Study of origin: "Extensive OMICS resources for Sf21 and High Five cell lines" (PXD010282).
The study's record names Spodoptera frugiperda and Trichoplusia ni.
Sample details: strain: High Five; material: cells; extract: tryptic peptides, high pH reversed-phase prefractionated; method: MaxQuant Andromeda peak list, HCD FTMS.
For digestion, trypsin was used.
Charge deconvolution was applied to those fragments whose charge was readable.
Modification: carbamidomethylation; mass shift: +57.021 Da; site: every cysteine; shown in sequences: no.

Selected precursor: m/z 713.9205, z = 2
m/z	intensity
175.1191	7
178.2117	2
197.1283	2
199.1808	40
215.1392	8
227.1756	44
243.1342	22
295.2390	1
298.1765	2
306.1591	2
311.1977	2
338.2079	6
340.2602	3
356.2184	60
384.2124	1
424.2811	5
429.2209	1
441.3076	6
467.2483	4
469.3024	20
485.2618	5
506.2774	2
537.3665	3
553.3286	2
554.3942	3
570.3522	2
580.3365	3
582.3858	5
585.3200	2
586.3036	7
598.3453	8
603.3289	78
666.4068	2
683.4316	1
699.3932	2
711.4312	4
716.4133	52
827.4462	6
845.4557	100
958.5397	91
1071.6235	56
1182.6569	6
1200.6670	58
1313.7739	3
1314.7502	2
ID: LLELLELPSLMR
Chance of being right: 0.99
Modified residues: none | Elemental formula: C65H115N15O18S | Intensity explained: 94% | Neutral mass: 1425.826 Da | Order taken from the database: S9-L10
Annotated peaks: {"175.1191": "y1", "199.1808": "a2", "215.1392": "internal-LE-CO", "227.1756": "b2", "243.1342": "internal-LE", "298.1765": "internal-LPS", "306.1591": "y2", "338.2079": "b3-H2O", "356.2184": "b3", "441.3076": "a4", "469.3024": "b4", "485.2618": "internal-ELLE", "506.2774": "y4", "554.3942": "a5", "582.3858": "b5", "585.3200": "y5-H2O", "586.3036": "y5-NH3", "603.3289": "y5", "683.4316": "a6", "699.3932": "y6-NH3", "711.4312": "b6", "716.4133": "y6", "827.4462": "y7-H2O", "845.4557": "y7", "958.5397": "y8", "1071.6235": "y9", "1182.6569": "y10-H2O", "1200.6670": "y10"}